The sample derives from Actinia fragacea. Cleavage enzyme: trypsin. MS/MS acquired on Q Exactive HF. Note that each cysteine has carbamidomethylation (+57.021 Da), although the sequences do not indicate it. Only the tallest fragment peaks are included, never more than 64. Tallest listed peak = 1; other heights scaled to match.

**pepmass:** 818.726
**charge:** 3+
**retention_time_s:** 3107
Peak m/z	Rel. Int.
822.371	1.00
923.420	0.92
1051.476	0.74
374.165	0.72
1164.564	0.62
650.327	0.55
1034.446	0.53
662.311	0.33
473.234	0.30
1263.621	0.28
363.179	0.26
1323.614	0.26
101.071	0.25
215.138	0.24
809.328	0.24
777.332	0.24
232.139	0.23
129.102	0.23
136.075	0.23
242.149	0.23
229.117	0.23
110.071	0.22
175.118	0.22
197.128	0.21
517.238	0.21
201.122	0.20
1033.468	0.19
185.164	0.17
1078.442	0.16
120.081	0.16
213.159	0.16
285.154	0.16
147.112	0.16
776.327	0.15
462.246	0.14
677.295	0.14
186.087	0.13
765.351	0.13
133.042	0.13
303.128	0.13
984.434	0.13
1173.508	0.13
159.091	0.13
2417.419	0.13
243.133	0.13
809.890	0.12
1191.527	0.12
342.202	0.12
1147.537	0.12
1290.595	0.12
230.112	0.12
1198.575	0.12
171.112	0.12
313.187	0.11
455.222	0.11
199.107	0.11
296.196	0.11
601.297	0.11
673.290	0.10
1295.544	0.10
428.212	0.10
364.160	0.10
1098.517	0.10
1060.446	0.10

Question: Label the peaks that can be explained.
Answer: 175.118 y1 +R | 232.139 y2 +G | 363.179 y3 +M | 462.246 y4 +V | 650.327 y6 +ST | 765.351 y7 +D | 822.371 y8 +G | 923.420 y9 +T | 1051.476 y10 +Q | 1164.564 y11 +I | 1263.621 y12 +V | 303.128 b3 +STN | 374.165 b4 +A | 473.234 b5 +V | 1078.442 b11 | 1191.527 b12 +L | 1290.595 b13 +V | 1033.468 y10-H2O | 1034.446 y10-NH3 | 517.238 y10-H2O++ | 1147.537 y11-NH3 | 455.222 b5-H2O | 1173.508 b12-H2O | 171.112 internal AV | 185.164 internal LV-CO | 186.087 internal NA | 201.122 internal TV | 213.159 internal LV | 229.117 internal VE | 230.112 internal QT | 242.149 internal IQ | 285.154 internal NAV | 101.071 Q immonium | 133.042 C(cam) immonium

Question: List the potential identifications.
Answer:
1. STNAVEGTCTGLVIQTGDSTVMGR (confidence 0.99)

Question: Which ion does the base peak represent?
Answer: Assignment for m/z 822.371: y8, i.e. the last 8 residues (GDSTVMGR), charge 1+.

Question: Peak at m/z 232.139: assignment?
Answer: Identity of m/z 232.139: y2 - the last 2 residues (GR), charge 1+.